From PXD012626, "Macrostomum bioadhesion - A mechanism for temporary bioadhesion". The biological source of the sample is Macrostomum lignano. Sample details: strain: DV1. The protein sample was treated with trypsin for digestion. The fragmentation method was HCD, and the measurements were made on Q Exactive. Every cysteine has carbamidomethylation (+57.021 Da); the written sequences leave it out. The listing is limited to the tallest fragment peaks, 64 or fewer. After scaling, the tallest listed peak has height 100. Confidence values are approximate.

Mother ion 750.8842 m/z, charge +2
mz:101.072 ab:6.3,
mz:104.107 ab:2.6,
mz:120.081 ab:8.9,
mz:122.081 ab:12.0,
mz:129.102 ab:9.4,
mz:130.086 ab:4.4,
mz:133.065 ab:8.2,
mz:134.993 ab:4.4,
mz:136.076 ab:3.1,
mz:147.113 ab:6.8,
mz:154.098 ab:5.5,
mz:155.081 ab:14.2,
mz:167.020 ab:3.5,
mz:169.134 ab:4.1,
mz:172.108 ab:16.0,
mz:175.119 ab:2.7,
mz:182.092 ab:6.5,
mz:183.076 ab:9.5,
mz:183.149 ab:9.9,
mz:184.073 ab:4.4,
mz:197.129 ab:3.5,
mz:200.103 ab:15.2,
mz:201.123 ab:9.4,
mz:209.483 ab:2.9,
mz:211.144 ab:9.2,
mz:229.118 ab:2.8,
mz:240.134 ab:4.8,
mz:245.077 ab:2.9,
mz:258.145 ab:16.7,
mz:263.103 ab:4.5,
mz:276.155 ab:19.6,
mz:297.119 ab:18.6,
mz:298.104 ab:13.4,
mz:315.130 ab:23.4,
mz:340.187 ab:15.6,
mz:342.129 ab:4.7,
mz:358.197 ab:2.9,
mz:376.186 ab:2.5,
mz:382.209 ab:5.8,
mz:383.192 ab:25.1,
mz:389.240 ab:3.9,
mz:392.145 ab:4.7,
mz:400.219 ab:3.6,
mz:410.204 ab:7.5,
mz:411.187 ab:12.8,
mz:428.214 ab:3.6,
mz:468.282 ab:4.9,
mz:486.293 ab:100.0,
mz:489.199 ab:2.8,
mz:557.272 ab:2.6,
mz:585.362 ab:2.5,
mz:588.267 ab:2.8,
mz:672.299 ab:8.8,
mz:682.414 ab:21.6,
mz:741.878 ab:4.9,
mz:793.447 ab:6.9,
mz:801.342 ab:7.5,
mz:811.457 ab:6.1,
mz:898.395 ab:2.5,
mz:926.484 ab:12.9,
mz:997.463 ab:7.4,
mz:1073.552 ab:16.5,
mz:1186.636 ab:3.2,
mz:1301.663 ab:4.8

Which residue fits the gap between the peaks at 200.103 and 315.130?
The gap comes to 115.027. The residue that fits is aspartate (D), residue mass 115.027.

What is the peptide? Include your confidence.
QADIFDEPVPIEK, high

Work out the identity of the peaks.
y4 at 486.293, b3 at 315.130, y6 at 682.414, y2 at 276.155, b3-H2O at 297.119, y2-H2O at 258.145, y9 at 1073.552, a2 at 172.108, internal PIE at 340.187, b2 at 200.103, b3-NH3 at 298.104, y8 at 926.484, b4-NH3 at 411.187, internal PI-CO at 183.149, b2-NH3 at 183.076, internal DI-CO at 201.123, y1-H2O at 129.102, internal PI at 211.144, imm(F) at 120.081, b6-H2O at 672.299, b4-H2O at 410.204, b7-H2O at 801.342, b9-H2O at 997.463, y7-H2O at 793.447, y1 at 147.113, b2-H2O at 182.092, a1 at 101.072, y7 at 811.457, y4-H2O at 468.282, prec-H2O++ at 741.878, y11 at 1301.663, internal FDE at 392.145, internal DEP at 342.129, internal FD at 263.103, y1-NH3 at 130.086, internal PV-CO at 169.134, y3 at 389.240, a4 at 400.219, b4 at 428.214, internal PV at 197.129, y10 at 1186.636, internal DE at 245.077, internal FDEP at 489.199, internal DI at 229.118, b5-H2O at 557.272, internal DIF at 376.186, b8-H2O at 898.395, y5 at 585.362